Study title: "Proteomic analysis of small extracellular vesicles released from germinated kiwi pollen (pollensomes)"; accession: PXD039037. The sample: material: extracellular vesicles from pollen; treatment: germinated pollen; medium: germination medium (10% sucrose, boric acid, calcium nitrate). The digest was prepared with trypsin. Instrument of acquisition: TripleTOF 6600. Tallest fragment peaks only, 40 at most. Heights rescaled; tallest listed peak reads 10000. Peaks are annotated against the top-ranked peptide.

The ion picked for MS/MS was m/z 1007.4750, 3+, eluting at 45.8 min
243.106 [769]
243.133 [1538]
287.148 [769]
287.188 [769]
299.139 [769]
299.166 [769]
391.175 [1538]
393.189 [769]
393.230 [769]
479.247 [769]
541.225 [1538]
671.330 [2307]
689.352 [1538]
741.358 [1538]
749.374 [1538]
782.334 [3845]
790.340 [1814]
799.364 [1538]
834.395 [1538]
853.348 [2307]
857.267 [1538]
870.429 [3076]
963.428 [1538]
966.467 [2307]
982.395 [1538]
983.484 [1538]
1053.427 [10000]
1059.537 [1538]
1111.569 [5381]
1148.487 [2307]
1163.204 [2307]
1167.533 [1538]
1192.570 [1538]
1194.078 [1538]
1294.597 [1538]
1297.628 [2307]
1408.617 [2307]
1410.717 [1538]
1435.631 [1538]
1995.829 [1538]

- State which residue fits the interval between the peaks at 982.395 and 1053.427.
  The difference is 71.032, which corresponds to alanine (A), residue mass 71.037.

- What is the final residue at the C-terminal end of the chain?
  Lysine (K).

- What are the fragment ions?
  391.175 y3 +EDK
782.334 y6 +DEF
853.348 y7 +A
982.395 y8 +E
1053.427 y9 +A
1294.597 y11 +QL
1408.617 y12 +N
243.133 b2 +IE
671.330 b6
870.429 b8 +QA
1111.569 b10 +IQ
1297.628 b11 +W
1410.717 b12 +L
966.467 b9-NH3
243.106 int. NQ

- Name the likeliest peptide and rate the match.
  IEDAIEQAIQWLDSNQLAEADEFEDK
Assignment confidence: 99%

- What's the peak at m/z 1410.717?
  Ion b12 is the peak at m/z 1410.717: the first 12 residues (IEDAIEQAIQWL), charge 1+.

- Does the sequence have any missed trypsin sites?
  The peptide contains none.